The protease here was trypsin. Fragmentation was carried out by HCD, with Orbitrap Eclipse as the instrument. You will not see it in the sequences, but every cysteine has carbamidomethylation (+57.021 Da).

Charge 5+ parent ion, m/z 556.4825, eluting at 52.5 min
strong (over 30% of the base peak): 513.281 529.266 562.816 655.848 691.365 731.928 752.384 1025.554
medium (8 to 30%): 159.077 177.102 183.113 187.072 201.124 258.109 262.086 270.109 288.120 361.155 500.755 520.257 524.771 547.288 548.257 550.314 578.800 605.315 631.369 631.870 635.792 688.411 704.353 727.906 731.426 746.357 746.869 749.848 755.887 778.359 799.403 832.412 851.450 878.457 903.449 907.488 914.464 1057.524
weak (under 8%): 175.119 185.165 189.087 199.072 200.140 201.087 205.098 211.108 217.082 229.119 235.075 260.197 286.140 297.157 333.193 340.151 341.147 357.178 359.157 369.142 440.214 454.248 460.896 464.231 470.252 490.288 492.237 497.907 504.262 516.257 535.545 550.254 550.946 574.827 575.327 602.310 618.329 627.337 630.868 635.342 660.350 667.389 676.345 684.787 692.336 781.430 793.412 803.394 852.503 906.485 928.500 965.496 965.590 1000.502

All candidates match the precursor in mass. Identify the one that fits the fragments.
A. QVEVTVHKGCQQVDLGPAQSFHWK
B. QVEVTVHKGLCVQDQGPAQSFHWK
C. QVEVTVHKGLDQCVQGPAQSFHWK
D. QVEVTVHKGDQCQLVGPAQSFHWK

D: QVEVTVHKGDQCQLVGPAQSFHWK.

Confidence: 99%
Annotated peaks:
- 200.140: a2
- 211.108: b2-NH3
- 333.193: y2
- 340.151: b3-NH3
- 357.178: b3
- 470.252: y3
- 492.237: y8-NH3++
- 500.755: y8++
- 520.257: y9-H2O++
- 529.266: y9++
- 547.288: b10++
- 578.800: y10++
- 602.310: b11-H2O++
- 635.342: y11++
- 704.353: y5
- 746.357: b13-H2O++
- 803.394: b14-NH3++
- 832.412: y6
- 903.449: y7
- 1000.502: y8
- 1057.524: y9
Apparently also in the isolation window: ASEAGEVPFNHEILR (3+), giving b2 159.077, y1 175.119, b3 288.120, b4 359.157, y5 667.389, y6 781.430, y7 928.500, y8 1025.554